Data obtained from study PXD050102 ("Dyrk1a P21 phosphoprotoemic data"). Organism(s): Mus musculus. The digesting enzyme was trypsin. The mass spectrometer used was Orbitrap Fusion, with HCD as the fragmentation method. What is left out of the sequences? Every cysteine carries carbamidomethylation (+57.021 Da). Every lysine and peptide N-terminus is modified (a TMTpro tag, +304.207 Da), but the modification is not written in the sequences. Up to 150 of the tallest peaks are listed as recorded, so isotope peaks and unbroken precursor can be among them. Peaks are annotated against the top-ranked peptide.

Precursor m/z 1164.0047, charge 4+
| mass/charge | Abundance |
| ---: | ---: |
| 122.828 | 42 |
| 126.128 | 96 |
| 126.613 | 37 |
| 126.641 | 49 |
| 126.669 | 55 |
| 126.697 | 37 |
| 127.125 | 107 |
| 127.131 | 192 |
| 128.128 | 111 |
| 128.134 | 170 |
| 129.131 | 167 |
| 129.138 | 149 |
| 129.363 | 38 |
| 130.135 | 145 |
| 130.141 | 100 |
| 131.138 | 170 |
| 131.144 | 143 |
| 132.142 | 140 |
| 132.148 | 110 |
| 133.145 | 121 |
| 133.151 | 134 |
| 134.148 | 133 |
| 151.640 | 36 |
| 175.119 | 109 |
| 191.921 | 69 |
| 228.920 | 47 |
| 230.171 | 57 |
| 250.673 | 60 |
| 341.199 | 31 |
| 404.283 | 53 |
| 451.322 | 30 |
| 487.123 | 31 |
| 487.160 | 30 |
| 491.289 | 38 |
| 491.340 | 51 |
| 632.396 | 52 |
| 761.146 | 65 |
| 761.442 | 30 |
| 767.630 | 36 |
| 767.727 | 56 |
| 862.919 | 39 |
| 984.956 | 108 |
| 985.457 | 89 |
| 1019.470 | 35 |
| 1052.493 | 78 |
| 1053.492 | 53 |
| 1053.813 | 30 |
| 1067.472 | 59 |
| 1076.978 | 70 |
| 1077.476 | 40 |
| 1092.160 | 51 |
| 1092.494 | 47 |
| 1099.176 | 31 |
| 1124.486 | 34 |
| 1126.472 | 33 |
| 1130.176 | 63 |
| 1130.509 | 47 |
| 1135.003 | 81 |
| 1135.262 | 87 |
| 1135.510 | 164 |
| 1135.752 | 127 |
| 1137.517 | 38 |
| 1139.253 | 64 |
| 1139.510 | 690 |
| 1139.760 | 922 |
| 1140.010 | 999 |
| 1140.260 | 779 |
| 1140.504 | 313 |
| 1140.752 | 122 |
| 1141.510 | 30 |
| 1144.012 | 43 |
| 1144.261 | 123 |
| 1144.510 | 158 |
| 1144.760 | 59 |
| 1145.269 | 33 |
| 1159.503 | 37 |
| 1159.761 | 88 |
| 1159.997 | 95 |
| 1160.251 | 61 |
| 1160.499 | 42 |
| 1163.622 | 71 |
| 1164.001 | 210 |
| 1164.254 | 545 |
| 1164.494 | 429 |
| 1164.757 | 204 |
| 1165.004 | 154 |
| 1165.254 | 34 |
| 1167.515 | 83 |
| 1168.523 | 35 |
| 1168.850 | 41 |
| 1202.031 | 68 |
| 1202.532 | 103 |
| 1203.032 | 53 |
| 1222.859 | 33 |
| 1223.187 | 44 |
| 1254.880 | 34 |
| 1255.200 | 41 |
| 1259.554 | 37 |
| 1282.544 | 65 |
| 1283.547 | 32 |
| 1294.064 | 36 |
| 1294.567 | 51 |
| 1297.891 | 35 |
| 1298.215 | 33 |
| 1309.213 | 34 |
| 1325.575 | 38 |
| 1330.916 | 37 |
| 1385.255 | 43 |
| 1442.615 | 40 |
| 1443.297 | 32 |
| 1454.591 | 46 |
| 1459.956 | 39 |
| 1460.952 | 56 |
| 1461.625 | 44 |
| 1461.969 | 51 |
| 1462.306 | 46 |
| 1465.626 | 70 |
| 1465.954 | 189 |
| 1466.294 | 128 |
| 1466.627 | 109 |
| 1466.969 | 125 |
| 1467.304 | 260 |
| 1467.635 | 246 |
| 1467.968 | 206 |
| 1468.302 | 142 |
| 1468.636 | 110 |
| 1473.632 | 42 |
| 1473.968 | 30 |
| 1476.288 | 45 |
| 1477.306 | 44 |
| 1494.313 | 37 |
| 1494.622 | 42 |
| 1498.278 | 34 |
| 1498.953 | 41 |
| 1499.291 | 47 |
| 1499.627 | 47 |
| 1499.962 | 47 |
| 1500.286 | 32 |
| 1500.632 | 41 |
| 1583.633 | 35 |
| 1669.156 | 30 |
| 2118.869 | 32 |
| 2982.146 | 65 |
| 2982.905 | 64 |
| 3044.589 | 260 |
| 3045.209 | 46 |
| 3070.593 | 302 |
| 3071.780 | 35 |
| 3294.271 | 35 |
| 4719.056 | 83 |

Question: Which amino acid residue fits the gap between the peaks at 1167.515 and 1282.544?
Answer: The observed gap, 115.029, agrees with the residue mass of aspartate (D), 115.027.

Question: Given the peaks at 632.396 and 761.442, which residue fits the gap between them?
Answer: The peaks are 129.046 apart, matching glutamate (E) with residue mass 129.043.

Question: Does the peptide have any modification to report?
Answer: Yes, the peptide bears phosphorylation on S15.

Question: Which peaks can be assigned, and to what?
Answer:
* 126.128 = tag reporter
* 127.125 = tag reporter
* 127.131 = tag reporter
* 128.128 = tag reporter
* 128.134 = tag reporter
* 129.131 = tag reporter
* 129.138 = tag reporter
* 130.135 = tag reporter
* 130.141 = tag reporter
* 131.138 = tag reporter
* 131.144 = tag reporter
* 132.142 = tag reporter
* 132.148 = tag reporter
* 133.145 = tag reporter
* 133.151 = tag reporter
* 134.148 = tag reporter
* 175.119 = y_1
* 404.283 = b_1
* 632.396 = b_3
* 761.442 = b_4
* 862.919 = b_12++
* 984.956 = b_14++
* 985.457 = b_14++ 13C
* 1019.470 = b_15-H3PO4++
* 1052.493 = y_8
* 1053.492 = y_8 13C
* 1076.978 = b_16-H3PO4++
* 1077.476 = b_16-H3PO4++ 13C
* 1124.486 = b_23+++
* 1137.517 = y_16++
* 1139.510 = precursor-H3PO4++++
* 1139.760 = precursor-H3PO4++++ 13C
* 1140.010 = precursor-H3PO4++++ 13C2
* 1140.260 = precursor-H3PO4++++ 13C3
* 1159.503 = precursor-H2O++++
* 1159.761 = precursor-H2O++++ 13C
* 1164.001 = precursor++++
* 1164.254 = precursor++++ 13C
* 1167.515 = y_9
* 1168.523 = y_9 13C
* 1202.031 = y_17++
* 1202.532 = y_17++ 13C
* 1203.032 = y_17++ 13C2
* 1259.554 = y_18++
* 1282.544 = y_10
* 1283.547 = y_10 13C
* 1294.064 = y_19-H3PO4++
* 1294.567 = y_19-H3PO4++ 13C
* 1454.591 = y_12
* 1583.633 = y_13
* 2118.869 = b_15-NH3

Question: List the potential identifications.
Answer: {"VLDEEGSEREFEEDS[+79.9663]DEKEEEGDDDEEEVVYER": "confident, 99%"}

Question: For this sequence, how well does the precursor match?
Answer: The theoretical m/z is 1164.0009, which gives an error of +3.3 ppm.

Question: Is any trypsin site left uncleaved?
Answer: Count: 2. Location: after R9 and K18.

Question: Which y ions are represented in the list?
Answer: y1, y8, y9, y10, y12, y13, y16, y17 and y18.